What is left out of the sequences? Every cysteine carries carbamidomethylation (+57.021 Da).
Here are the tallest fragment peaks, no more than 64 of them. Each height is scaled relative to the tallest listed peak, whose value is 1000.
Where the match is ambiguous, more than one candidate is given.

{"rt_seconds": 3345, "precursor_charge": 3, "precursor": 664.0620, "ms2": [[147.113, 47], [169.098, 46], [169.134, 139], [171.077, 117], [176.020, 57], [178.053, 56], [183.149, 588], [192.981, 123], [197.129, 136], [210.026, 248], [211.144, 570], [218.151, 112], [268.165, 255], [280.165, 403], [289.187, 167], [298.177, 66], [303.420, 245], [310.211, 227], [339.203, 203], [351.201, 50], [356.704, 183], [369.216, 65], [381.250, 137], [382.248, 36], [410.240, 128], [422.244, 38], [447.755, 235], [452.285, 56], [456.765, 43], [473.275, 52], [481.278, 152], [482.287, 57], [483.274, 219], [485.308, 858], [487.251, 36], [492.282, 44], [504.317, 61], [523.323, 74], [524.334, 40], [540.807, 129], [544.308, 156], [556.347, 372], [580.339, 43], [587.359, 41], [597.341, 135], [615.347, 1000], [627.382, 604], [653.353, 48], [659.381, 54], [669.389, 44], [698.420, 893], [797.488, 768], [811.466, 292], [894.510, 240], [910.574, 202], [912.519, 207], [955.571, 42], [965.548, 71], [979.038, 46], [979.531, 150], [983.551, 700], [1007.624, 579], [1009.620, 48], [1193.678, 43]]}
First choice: KATTAAAPVTAPLVAAAPVAAK
Certainty: 0.99
Mods: none
Calculated mass: 1989.1623 Da
Precursor mass error: +1.0 ppm
Share of listed intensity explained: 85%
Backbone bonds with an ion: 16 of 21
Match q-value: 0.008
Measured neutral mass: 1989.164 Da
Order taken from the database: K1-A5, P18-V19
Explained peaks: 147.113 y1 | 169.098 AP internal | 169.134 PV-CO internal | 183.149 PL-CO internal | 197.129 PV internal | 211.144 PL internal | 218.151 y2 | 268.165 APV internal | 280.165 PVT-H2O internal | 289.187 y3 | 298.177 PVT internal | 310.211 PLV internal | 339.203 AAPV internal | 356.704 b8++ | 369.216 APVT internal | 381.250 APLV internal | 447.755 b10-H2O++ | 452.285 PLVAA internal | 456.765 b10++ | 473.275 b5 | 483.274 b11-H2O++ | 485.308 y5 | 492.282 b11++ | 504.317 y11++ | 523.323 PLVAAA internal | 540.807 b12++ | 544.308 b6 | 556.347 y6 | 615.347 b7 | 627.382 y7 | 698.420 y8 | 797.488 y9 | 811.466 b9 | 894.510 b10-H2O | 910.574 y10 | 912.519 b10 | 965.548 b11-H2O | 983.551 b11 | 1007.624 y11 | 1193.678 b13

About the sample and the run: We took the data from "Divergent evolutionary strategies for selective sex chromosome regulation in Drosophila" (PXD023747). Sample: Drosophila virilis. Sample details: treatment: FLAG pull-down of MSL2vir-FLAG; extract: anti-FLAG affinity purification, on-bead tryptic digest. Protease used: trypsin. Fragmentation by HCD; spectra measured on Q Exactive HF.